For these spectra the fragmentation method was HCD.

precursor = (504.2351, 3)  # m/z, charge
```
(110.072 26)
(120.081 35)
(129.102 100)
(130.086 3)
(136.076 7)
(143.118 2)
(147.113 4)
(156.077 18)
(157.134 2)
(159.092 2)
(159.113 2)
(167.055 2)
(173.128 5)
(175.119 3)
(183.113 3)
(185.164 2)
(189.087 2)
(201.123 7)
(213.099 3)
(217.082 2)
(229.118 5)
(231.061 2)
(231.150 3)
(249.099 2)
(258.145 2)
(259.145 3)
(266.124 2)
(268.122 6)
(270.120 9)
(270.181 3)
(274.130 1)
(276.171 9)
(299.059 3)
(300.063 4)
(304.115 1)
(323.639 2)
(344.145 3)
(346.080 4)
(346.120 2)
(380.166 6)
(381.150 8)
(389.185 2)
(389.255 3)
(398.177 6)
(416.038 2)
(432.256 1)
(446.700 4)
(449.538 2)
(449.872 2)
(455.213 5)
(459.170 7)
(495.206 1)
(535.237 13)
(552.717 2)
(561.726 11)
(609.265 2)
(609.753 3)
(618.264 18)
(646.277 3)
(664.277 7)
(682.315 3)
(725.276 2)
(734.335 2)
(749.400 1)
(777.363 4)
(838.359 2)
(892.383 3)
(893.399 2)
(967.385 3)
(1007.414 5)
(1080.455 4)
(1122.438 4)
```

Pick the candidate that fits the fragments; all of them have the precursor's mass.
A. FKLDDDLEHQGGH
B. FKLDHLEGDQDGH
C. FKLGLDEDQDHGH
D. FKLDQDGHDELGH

FKLDDDLEHQGGH, choice A. Ion types: b and y; matched: 19 for A, 9 for B, 8 for C and 9 for D.

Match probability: 99%
Identified fragments: 110.072 -> H immonium | 120.081 -> F immonium | 156.077 -> y1 | 201.123 -> internal LD-CO | 213.099 -> y2 | 229.118 -> internal LD | 231.061 -> internal DD | 259.145 -> b2-NH3 | 266.124 -> internal HQ | 268.122 -> y5++ | 270.120 -> y3 | 276.171 -> b2 | 323.639 -> y6-H2O++ | 344.145 -> internal LDD | 380.166 -> y4-H2O | 381.150 -> y4-NH3 | 389.185 -> y7++ | 389.255 -> b3 | 398.177 -> y4 | 446.700 -> y8++ | 455.213 -> y12+++ | 459.170 -> internal LDDD | 495.206 -> y9-H2O++ | 535.237 -> y5 | 552.717 -> y10-H2O++ | 561.726 -> y10++ | 609.265 -> y11-H2O++ | 609.753 -> y11-NH3++ | 618.264 -> y11++ | 646.277 -> y6-H2O | 664.277 -> y6 | 682.315 -> y12++ | 734.335 -> b6 | 777.363 -> y7 | 892.383 -> y8 | 1007.414 -> y9 | 1122.438 -> y10